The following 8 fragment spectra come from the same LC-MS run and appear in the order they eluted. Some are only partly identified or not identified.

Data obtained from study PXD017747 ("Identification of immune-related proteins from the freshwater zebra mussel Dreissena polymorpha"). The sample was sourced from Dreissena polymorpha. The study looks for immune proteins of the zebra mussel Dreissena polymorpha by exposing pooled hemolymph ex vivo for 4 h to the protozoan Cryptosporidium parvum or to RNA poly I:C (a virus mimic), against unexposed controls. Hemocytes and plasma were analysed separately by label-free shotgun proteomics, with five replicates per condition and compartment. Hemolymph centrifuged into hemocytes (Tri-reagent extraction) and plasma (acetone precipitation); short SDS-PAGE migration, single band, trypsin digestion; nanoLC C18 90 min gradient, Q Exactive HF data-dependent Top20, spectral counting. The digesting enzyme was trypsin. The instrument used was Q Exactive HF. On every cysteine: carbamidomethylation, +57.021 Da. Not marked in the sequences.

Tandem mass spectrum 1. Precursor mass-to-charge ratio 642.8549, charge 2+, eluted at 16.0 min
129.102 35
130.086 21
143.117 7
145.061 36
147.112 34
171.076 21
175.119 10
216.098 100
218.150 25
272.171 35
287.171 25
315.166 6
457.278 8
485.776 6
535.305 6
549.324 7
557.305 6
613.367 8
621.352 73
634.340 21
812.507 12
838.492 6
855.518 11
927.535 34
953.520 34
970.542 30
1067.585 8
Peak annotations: 147.11 -> y1; 218.15 -> y2; 457.28 -> y5; 613.37 -> y6; 855.52 -> y8; 970.54 -> y9; 485.78 -> y9++; 535.31 -> y10++; 145.06 -> b2; 216.10 -> b3; 315.17 -> b4; 129.10 -> y1-H2O; 130.09 -> y1-NH3; 838.49 -> y8-NH3; 953.52 -> y9-NH3; 287.17 -> a4; 634.34 -> precursor-NH3++
Possible sequences:
#1 SGAVDAK(+43.01)RPAAAK, 85%
Modified residues: carbamylation on K7
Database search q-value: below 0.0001
Taxon: Dreissena polymorpha
Precursor neutral mass: 1283.695 Da

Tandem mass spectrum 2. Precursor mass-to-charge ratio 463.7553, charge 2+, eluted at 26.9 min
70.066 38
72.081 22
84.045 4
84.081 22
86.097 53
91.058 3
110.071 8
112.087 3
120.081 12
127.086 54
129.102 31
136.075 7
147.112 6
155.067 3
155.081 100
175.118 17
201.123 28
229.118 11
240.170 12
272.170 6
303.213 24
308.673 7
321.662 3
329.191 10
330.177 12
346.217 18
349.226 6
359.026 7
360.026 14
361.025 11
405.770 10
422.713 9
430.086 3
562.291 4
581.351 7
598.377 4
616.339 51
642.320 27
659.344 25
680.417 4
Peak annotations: 175.12 -> y1; 346.22 -> y2; 562.29 -> y4; 659.34 -> y5; 330.18 -> y5++; 155.08 -> b2; 329.19 -> y2-NH3; 642.32 -> y5-NH3; 321.66 -> y5-NH3++; 127.09 -> a2; 240.17 -> a3; 70.07 -> immonium P; 86.10 -> immonium L/I; 112.09 -> immonium R-NH3
Possible sequences:
#1 GPIPTDK(+43.01)R, 90%
Modified residues: carbamylation on K7
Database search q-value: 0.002
Taxon: Dreissena polymorpha
Precursor neutral mass: 925.496 Da

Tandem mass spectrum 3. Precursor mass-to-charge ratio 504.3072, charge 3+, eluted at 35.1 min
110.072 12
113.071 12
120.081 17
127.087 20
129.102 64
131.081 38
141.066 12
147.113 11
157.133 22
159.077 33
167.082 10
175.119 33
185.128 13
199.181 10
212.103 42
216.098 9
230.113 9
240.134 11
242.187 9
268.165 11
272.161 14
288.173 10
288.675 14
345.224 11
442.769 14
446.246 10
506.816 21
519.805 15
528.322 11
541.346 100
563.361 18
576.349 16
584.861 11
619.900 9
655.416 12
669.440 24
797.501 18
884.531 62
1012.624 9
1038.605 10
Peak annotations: 175.12 -> y1; 345.22 -> y3; 541.35 -> y5; 669.44 -> y6; 797.50 -> y7; 884.53 -> y8; 442.77 -> y8++; 528.32 -> y9++; 584.86 -> y10++; 159.08 -> b2; 230.11 -> b3; 1038.61 -> y9-NH3; 519.81 -> y9-NH3++; 576.35 -> y10-NH3++; 141.07 -> b2-H2O; 212.10 -> b3-H2O; 131.08 -> a2; 157.13 -> internal-AL-CO; 185.13 -> internal-AL; 216.10 -> internal-SQ; 268.17 -> internal-PVA; 272.16 -> internal-SAL
Possible sequences:
#1 ASALLK(+43.01)SQKPVAVR, 85%
Modified residues: carbamylation on K6
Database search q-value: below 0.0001
Taxon: Dreissena polymorpha
Precursor neutral mass: 1509.900 Da

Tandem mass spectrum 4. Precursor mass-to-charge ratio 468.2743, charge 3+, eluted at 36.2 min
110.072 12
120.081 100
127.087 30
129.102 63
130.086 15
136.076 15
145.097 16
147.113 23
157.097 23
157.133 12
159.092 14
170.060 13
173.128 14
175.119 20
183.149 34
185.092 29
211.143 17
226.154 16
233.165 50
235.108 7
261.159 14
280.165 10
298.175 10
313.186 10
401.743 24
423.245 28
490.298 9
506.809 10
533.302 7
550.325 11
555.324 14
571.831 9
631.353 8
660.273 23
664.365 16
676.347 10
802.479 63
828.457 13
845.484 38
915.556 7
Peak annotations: no ion series assigned
Possible sequences: no peptide assigned
Precursor neutral mass: 1401.801 Da

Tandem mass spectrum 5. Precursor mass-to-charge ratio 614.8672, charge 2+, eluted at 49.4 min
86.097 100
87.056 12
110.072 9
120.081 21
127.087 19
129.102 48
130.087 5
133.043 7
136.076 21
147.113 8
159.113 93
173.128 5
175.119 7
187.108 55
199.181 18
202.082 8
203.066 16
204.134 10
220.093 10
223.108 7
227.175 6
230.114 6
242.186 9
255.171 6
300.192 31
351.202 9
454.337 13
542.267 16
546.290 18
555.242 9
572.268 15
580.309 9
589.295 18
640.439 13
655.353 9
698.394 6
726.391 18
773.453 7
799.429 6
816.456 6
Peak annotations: 220.09 -> y2; 589.30 -> y5; 816.46 -> y7; 187.11 -> b2; 300.19 -> b3; 640.44 -> b6; 202.08 -> y2-H2O; 203.07 -> y2-NH3; 572.27 -> y5-NH3; 799.43 -> y7-NH3; 159.11 -> a2; 199.18 -> internal-II-CO; 227.18 -> internal-II; 242.19 -> internal-IK; 454.34 -> internal-VIIK; 86.10 -> immonium L/I; 87.06 -> immonium N
Possible sequences:
#1 SVIIKVPTK(+43.01)NS, 90%
Modified residues: carbamylation on K9
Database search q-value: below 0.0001
Taxon: Dreissena polymorpha
Precursor neutral mass: 1227.720 Da

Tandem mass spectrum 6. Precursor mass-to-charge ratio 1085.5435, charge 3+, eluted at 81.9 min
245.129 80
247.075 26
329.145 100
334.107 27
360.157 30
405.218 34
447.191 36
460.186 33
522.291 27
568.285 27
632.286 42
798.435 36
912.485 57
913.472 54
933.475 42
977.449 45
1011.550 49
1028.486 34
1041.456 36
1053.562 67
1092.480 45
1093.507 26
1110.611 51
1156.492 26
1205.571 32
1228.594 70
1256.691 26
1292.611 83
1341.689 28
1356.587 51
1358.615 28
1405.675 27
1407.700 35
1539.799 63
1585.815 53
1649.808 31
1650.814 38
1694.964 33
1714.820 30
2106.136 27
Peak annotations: 522.29 -> y4; 1256.69 -> y10; 2106.14 -> y18; 1053.56 -> y18++; 329.15 -> b3; 460.19 -> b4; 334.11 -> internal-SDM; 360.16 -> internal-DML; 447.19 -> internal-DMLS
Possible sequences:
#1 NVDMLSDMIQ(+0.98)PADEPILNHLQDIKVEFK as its M+1 isotope, 35%
#2 NVDMLSDMIQPADEPILNHLQDIKVEFK as its M+2 isotope, 20%
The 1 Da shift has two readings: isotope or deamidation.
Precursor neutral mass: 3253.609 Da (M+1 peak)

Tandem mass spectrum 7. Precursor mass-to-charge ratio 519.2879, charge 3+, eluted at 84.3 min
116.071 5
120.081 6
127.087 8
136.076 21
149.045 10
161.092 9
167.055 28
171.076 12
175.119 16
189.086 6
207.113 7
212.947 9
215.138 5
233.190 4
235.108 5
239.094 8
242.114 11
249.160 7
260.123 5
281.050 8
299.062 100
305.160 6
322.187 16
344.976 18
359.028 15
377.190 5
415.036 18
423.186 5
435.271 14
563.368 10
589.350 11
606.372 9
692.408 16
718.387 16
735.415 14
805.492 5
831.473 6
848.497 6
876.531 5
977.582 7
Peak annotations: no ion series assigned
Possible sequences: no confident match
Precursor neutral mass: 1554.842 Da

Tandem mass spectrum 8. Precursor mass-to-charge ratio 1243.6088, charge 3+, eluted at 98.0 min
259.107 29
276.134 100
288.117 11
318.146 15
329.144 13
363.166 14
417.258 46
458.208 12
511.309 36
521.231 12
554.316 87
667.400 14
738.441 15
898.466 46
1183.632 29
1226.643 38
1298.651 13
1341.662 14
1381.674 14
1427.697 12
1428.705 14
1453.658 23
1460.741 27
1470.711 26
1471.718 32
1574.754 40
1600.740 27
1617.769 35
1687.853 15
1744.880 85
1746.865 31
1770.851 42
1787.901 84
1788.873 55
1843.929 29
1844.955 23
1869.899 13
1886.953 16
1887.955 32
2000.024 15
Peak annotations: 417.26 -> y3; 554.32 -> y4; 667.40 -> y5; 738.44 -> y6; 898.47 -> y7; 1226.64 -> y10; 1341.66 -> y11; 1470.71 -> y12; 1617.77 -> y13; 1886.95 -> y16; 2000.02 -> y17; 276.13 -> b2; 363.17 -> b3; 521.23 -> b5; 1600.74 -> y13-NH3; 1770.85 -> y15-NH3; 259.11 -> b2-NH3; 288.12 -> internal-EAS; 318.15 -> internal-AVM(+15.99); 329.14 -> internal-QEA; 1471.72 -> y12 isotope; 1887.96 -> y16 isotope
Possible sequences:
#1 FQSSAVM(+15.99)ALQEASEAYLVGLFEDTNLCAIHAK(+43.01)R, 40%
Precursor neutral mass: 3727.805 Da